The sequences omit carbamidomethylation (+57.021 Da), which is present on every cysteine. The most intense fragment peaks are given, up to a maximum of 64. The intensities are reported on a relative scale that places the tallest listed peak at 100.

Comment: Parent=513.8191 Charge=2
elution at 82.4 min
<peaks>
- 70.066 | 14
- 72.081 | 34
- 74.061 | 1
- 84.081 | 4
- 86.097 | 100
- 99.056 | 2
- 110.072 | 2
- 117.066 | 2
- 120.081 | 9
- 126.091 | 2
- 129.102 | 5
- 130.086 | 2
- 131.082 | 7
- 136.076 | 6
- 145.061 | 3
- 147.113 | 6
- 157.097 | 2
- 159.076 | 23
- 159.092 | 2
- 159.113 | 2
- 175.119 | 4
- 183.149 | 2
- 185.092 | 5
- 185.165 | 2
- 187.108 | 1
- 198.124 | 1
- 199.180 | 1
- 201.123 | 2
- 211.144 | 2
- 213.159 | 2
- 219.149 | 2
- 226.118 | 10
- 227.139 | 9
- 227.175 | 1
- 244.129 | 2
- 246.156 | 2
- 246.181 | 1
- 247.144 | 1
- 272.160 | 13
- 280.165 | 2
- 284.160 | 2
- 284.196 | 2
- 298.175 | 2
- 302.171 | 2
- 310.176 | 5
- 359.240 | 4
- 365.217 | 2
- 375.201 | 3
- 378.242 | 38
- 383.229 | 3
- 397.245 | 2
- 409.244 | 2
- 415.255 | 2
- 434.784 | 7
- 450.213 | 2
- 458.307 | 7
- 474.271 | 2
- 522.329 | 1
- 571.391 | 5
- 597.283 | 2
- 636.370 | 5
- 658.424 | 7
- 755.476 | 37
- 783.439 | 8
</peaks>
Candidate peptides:
1) SALPSLVLAR (99%)
PTMs: none
Molecular formula: C46H83N13O13
Precursor mass error: +0.3 ppm
Backbone bonds with an ion: 8 of 9
Protein's organism: Cryptococcus neoformans
Peptide ends: one end was not made by the enzyme
Interpreted peaks: 175.119 y1; 246.156 y2; 359.240 y3; 458.307 y4; 571.391 y5; 658.424 y6; 755.476 y7; 378.242 y7++; 434.784 y8++; 159.076 b2; 272.160 b3; 131.082 a2; 157.097 int(PS-CO); 183.149 int(LP-CO); 185.092 int(PS); 185.165 int(LV-CO); 201.123 int(SL); 211.144 int(LP); 213.159 int(LV); 280.165 int(LPS-H2O); 284.196 int(VLA); 298.175 int(LPS); 397.245 int(PSLV); 70.066 immonium P; 72.081 immonium V; 86.097 immonium L/I

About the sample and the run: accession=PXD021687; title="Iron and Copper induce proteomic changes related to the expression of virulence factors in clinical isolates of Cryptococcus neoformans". Species of origin: Cryptococcus neoformans VNI. Sample details: strain: clinical isolate 2807 (VNI); material: cytoplasmic protein extract of yeast cells; medium: minimal medium. The digestion used trypsin. Data were collected on Q Exactive HF.